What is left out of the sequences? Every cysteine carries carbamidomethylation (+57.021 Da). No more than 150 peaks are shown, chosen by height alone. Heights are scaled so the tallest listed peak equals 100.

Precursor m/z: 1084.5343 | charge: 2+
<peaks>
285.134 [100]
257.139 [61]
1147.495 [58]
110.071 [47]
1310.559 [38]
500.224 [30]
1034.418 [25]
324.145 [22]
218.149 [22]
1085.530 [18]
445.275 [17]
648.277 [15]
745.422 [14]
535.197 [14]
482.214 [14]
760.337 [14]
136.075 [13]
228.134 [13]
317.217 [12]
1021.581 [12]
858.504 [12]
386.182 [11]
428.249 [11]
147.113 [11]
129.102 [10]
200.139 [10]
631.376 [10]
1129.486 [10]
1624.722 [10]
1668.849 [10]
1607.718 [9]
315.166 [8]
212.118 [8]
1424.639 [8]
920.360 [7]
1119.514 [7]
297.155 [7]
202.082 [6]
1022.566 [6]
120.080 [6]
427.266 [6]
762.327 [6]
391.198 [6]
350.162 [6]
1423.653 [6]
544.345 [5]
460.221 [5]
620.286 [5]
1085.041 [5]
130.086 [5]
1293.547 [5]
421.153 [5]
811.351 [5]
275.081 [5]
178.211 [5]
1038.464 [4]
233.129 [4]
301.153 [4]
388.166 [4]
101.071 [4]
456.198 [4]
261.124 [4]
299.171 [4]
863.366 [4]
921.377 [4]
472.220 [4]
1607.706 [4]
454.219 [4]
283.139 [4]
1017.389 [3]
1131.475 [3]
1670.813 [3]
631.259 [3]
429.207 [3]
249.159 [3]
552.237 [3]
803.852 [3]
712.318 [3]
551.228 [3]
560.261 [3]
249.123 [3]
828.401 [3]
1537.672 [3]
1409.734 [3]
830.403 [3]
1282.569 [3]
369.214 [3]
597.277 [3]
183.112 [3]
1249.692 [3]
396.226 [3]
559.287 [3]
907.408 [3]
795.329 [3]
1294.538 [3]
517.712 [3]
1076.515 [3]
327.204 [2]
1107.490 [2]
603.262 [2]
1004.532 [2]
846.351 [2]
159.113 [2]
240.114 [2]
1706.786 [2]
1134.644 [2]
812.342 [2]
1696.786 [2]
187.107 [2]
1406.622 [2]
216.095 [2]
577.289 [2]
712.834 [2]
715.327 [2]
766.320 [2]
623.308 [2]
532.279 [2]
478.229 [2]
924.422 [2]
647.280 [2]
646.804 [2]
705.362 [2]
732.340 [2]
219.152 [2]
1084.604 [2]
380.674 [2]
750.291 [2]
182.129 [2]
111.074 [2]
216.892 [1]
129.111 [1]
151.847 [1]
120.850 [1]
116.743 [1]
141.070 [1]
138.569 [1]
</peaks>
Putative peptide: HFTNPYCNIYLNSVQVAK, secure
Modifications: only the fixed ones
Molecular formula: C98H146N26O28S
Precursor mass error: +0.9 ppm
Neutral mass: 2167.054 Da
Order not shown by the fragments: H1-F2
Annotated peaks:
101.071: immonium Q
110.071: immonium H
111.074: immonium H iso1
120.080: immonium F
129.102: y1-H2O
130.086: y1-NH3
136.075: immonium Y
147.113: y1
159.113: int SV-CO
187.107: int SV
200.139: y2-H2O
202.082: int NS
218.149: y2
219.152: y2 iso1
228.134: int NI
233.129: int PY-CO
249.123: int FT
257.139: a2
261.124: int PY
275.081: int CN
285.134: b2
297.155: int LNS-H2O
299.171: int QVA
315.166: int LNS
317.217: y3
327.204: int VQV
386.182: b3
388.166: int CNI
391.198: int NIY
421.153: int PYC
427.266: y4-H2O
428.249: y4-NH3
429.207: int NSVQ
445.275: y4
460.221: int FTNP
478.229: int YLNS
482.214: b4-H2O
500.224: b4
535.197: int NPYC
544.345: y5
551.228: int YCNI
597.277: b5
631.376: y6
648.277: int PYCNI
712.318: b11++
732.340: a6
745.422: y7
760.337: b6
803.852: b13-H2O++
858.504: y8
920.360: b7
1004.532: y9-NH3
1017.389: b8-NH3
1034.418: b8
1129.486: b9-H2O
1134.644: y10
1147.495: b9
1282.569: a10
1293.547: b10-NH3
1310.559: b10
1406.622: b11-NH3
1423.653: b11
1537.672: b12
1607.706: b13-NH3
1624.722: b13
1668.849: y14

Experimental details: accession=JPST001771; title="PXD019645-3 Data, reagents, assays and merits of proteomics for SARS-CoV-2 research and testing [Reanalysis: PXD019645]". Conditions of this sample: material: cells. Digest: trypsin. The measurements were made on Orbitrap Fusion Lumos.